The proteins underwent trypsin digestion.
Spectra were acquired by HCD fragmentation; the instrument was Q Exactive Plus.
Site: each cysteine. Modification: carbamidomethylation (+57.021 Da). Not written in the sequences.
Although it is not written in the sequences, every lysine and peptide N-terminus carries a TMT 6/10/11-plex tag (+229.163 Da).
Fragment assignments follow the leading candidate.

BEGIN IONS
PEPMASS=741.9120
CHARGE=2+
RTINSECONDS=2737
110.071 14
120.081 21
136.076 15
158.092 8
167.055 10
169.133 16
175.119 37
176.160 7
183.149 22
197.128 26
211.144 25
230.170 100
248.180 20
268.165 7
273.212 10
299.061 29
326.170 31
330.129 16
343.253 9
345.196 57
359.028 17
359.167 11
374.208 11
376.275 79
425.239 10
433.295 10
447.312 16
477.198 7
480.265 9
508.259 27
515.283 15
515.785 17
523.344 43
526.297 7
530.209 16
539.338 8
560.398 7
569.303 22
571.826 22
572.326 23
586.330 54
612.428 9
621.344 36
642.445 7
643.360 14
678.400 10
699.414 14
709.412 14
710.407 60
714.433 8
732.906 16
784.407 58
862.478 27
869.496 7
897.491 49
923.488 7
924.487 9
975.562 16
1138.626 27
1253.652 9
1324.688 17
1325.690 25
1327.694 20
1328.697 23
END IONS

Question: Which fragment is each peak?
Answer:
ion	m/z
y1 +R	175.119
y6	586.330
y7 +I	699.414
y8 +Y	862.478
y9 +L	975.562
y10 +Y	1138.626
b1 +D	345.196
b2 +Y	508.259
b3 +L	621.344
b4 +Y	784.407
b5 +I	897.491
y1-NH3	158.092
y4-NH3	359.167
y6-NH3	569.303
a2	480.265
a5	869.496
precursor-H2O(2+)	732.906
PLG internal	268.165
YIP internal	374.208
Imm-Y	136.076
cleaved tag	230.170

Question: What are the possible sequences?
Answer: DYLYIPLGGSR
Probability correct: 99%